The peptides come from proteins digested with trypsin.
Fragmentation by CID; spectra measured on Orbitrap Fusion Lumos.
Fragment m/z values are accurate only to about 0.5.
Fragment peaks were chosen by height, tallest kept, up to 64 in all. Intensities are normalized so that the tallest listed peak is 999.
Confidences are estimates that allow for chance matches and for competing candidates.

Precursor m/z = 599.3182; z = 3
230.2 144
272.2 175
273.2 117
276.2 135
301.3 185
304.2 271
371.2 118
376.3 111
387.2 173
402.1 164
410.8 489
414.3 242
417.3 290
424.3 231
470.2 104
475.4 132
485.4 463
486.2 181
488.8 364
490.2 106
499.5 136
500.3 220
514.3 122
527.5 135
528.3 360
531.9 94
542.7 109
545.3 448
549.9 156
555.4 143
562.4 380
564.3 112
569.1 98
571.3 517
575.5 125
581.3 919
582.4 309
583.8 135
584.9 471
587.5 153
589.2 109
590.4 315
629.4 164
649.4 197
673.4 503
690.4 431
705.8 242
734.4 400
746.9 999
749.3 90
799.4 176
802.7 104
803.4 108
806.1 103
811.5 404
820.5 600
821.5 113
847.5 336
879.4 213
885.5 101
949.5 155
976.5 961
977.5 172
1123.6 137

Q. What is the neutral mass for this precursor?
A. Applying (m/z − 1.00728) × 3 yields 1794.933 Da.

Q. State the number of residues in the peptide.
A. The peptide is 12 residues long.

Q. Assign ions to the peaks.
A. b10^2 746.9; b6 976.5; y6 820.5; y5 673.4; y6^2 410.8; y4 545.3; b9^2 690.4; b11^2 811.5; b4 734.4; b7^2 562.4; b6^2 488.8; y4-NH3 528.3; b5 847.5; y3 417.3; y2 304.2; b6 13C 977.5; y7 949.5; b7 1123.6; y7^2 475.4; y6 13C 821.5; y9^2 589.2; y8^2 531.9

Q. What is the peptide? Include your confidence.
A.
1. (+229.16)-LFEDLEFQQLER - 0.99

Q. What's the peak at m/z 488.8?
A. Ion b6^2 is the peak at m/z 488.8: the first 6 residues (LFEDLE), charge 2+.

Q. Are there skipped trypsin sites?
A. None were missed.

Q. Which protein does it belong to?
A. Pleckstrin homology-like domain family B member 1 (PHLDB1, Q86UU1), residues 804 to 815.